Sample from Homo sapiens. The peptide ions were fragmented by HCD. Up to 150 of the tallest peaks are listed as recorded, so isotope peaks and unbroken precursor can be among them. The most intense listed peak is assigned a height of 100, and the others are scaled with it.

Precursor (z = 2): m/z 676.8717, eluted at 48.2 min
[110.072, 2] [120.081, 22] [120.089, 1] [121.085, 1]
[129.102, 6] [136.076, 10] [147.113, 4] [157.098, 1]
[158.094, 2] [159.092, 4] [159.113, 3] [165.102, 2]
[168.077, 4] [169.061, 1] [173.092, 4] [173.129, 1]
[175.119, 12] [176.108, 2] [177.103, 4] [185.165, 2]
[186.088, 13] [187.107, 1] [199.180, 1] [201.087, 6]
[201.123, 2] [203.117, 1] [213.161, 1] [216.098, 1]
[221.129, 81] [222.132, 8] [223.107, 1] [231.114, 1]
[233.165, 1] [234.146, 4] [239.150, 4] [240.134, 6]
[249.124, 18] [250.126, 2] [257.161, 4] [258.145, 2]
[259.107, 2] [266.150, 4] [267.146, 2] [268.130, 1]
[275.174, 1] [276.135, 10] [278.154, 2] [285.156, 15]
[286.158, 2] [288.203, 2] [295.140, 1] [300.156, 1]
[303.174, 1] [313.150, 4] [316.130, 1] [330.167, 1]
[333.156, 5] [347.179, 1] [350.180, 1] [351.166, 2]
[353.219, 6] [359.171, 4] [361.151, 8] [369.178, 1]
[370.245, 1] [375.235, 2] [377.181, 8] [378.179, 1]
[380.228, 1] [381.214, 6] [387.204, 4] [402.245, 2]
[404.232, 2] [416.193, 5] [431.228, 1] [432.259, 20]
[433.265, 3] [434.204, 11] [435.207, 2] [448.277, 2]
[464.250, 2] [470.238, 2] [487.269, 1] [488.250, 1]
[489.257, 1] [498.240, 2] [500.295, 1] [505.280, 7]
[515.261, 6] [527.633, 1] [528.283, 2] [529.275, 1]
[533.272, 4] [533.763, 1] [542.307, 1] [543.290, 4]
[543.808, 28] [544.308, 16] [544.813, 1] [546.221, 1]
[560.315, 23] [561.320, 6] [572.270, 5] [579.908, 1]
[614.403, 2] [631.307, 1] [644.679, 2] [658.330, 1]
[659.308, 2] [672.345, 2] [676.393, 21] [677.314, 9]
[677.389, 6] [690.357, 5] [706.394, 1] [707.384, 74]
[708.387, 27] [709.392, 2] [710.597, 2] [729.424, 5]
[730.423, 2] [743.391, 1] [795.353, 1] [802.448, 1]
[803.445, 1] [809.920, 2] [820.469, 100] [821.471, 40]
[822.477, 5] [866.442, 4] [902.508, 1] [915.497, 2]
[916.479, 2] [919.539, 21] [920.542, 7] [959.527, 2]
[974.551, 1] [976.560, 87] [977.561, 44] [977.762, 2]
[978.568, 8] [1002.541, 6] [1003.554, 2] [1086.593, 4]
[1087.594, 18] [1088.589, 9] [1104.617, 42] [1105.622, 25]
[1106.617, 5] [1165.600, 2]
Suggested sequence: TFQGVIFQGSIR
Probability: 0.99
Mods: none; Calculated mass: 1351.7248 Da; Error: +3.0 ppm; Matched intensity: 79%; Bonds covered: 10 of 11; Protein match: Uncharacterized protein KIAA0930 (KIAA0930, Q6ICG6); Organism: Homo sapiens; Precursor neutral mass: 1351.729 Da; Order not fixed by the main ion series: T1-F2
Fragment ions:
y1	175.119
y2	288.203
y3	375.235
y4	432.259
y5	560.315
y6	707.384
y7	820.469
y8	919.539
y9	976.560
y10	1104.617
b2	249.124
b3	377.181
b4	434.204
b5	533.272
y1-NH3	158.094
y5-H2O	542.307
y5-NH3	543.290
y6-NH3	690.357
y8-NH3	902.508
y9-NH3	959.527
y10-NH3	1087.594
y10-H2O^2+	543.808
b2-H2O	231.114
b3-H2O	359.171
b4-H2O	416.193
b5-H2O	515.261
a2	221.129
a5	505.280
int(GV-CO)	129.102
int(GV)	157.098
int(SI-CO)	173.129
int(VI-CO)	185.165
int(QG)	186.088
int(SI)	201.123
int(VI)	213.161
int(GSI-H2O)	240.134
int(GSI)	258.145
int(FQ)	276.135
int(QGV)	285.156
int(FQG)	333.156
imm F	120.081
imm F 13C	121.085
a2 13C	222.132
b2 13C	250.126
int(QGV) 13C	286.158
y4 13C	433.265
b4 13C	435.207
y10-H2O^2+ 13C	544.308
y10-H2O^2+ 13C2	544.813
y5 13C	561.320
y6 13C	708.387
y6 13C2	709.392
y7 13C	821.471
y7 13C2	822.477
y8 13C	920.542
y9 13C	977.561
y9 13C2	978.568
y10-NH3 13C	1088.589
y10 13C	1105.622
y10 13C2	1106.617